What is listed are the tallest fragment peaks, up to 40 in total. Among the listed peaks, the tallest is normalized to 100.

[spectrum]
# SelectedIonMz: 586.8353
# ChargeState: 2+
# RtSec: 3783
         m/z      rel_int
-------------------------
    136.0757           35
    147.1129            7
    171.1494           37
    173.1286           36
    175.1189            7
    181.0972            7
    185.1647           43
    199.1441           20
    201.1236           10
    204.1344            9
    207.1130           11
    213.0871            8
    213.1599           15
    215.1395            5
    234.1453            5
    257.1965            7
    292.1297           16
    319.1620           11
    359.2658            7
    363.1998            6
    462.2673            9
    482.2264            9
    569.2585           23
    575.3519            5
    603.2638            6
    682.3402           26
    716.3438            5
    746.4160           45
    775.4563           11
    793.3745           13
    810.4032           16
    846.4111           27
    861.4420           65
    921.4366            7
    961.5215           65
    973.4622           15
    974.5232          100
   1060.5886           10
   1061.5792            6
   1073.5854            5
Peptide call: VVIDGNLVTSR, near certain
Modified residues: none; Molecular formula: C50H89N15O17; Calculated monoisotopic mass: 1171.6561 Da; Intensity explained: 39%; Cleavages seen: 8 of 10; Measured neutral mass: 1171.656 Da; Order taken from the database: G5-N6, T9-S10
Peaks accounted for: {"171.1494": "a2", "175.1189": "y1", "199.1441": "b2", "363.1998": "y3", "462.2673": "y4", "575.3519": "y5", "746.4160": "y7", "861.4420": "y8", "974.5232": "y9", "1073.5854": "y10"}
Further peaks fit a co-eluting peptide: SIYQISYDGK [z=2] - y1 147.1129, b2 201.1236, y2 204.1344, y3 319.1620, y4 482.2264, y5 569.2585, y6 682.3402, y7 810.4032, y8 973.4622

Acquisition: The sample: organism: Cuerna striata; material: spermatostyles (pooled from several males); extract: SDS-PAGE gel slice, in-gel tryptic digest; fraction: gel slice 4. Protease: trypsin. These spectra were measured on Orbitrap Fusion Lumos.